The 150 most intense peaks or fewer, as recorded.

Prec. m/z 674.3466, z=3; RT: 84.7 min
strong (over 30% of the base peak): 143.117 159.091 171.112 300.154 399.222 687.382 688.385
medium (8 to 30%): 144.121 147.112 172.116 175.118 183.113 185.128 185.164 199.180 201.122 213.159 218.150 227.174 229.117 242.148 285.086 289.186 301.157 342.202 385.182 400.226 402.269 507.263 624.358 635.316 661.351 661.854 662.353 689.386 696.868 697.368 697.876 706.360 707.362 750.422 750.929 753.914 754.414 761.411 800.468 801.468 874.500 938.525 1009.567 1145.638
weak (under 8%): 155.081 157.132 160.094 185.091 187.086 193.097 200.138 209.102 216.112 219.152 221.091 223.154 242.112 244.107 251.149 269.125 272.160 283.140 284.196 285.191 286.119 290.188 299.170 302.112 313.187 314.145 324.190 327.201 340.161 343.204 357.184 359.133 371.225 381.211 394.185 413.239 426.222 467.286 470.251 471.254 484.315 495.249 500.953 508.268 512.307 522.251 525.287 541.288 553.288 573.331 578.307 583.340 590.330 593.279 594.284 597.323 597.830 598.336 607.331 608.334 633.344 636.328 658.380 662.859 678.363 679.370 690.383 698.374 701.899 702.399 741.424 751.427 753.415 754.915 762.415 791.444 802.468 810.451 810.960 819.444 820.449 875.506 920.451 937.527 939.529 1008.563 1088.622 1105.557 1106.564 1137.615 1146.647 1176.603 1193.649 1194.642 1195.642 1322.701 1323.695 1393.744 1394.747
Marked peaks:
| m/z | ion |
|---|---|
| 175.118 | y(1)+ |
| 426.222 | y(3)+ |
| 525.287 | y(4)+ |
| 624.358 | y(5)+ |
| 761.411 | y(6)+ |
| 381.211 | y(6)++ |
| 874.500 | y(7)+ |
| 1088.622 | y(9)+ |
| 1145.638 | y(10)+ |
| 573.331 | y(10)++ |
| 658.380 | y(12)++ |
| 701.899 | y(13)++ |
| 750.422 | y(14)++ |
| 221.091 | b(2)+ |
| 607.331 | y(5)-NH3+ |
| 741.424 | y(14)-H2O++ |
| 193.097 | a(2)+ |
| 159.091 | imm(W) |
| 160.094 | imm(W) isotope |
| 608.334 | y(5)-NH3+ isotope |
| 702.399 | y(13)++ isotope |
| 750.929 | y(14)++ isotope |
| 751.427 | y(14)++ 2nd isotope |
| 762.415 | y(6)+ isotope |
| 875.506 | y(7)+ isotope |
| 1146.647 | y(10)+ isotope |
Leading candidate: YGWDPSGIGTLLHVVNHR [90%]
Elemental formula: C92H137N27O25 | Calculated monoisotopic mass: 2020.0279 Da | Error: -4.9 ppm | Intensity explained: 15% | Backbone bonds with an ion: 12 of 17 | From protein: Uncharacterized protein (NITMOv2_4505, A0A0K2GJ28) | Location: 276-293 | Protein's organism: Nitrospira moscoviensis | Neutral mass: 2020.018 Da
Another precursor seems to contribute: GIEVIIAGAGGAAHLPGMLAAK (3+), giving y(1)+ 147.112, b(2)+ 171.112, y(2)+ 218.150, y(3)+ 289.186, b(3)+ 300.154, b(4)+ 399.222, y(4)+ 402.269, b(5)+ 512.307, y(6)+ 590.330, y(7)+ 687.382, y(8)+ 800.468, y(9)+ 937.527, b(11)+ 938.525, y(10)+ 1008.563, b(12)+ 1009.567, y(13)+ 1193.649

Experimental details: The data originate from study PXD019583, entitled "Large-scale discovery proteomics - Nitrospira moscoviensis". In terms of species, the sample is from Nitrospira moscoviensis. Recorded for this sample: run type: fraction series; strain: M-1; genome: NZ_CP011801.1; material: cells; medium: NOB mineral salts medium with nitrite; setting: membrane bioreactor, steady state; extract: soluble protein fraction, high pH reversed-phase fractionated; fraction: high pH fraction 8. Peptides were produced with trypsin as the protease. The instrument was Q Exactive.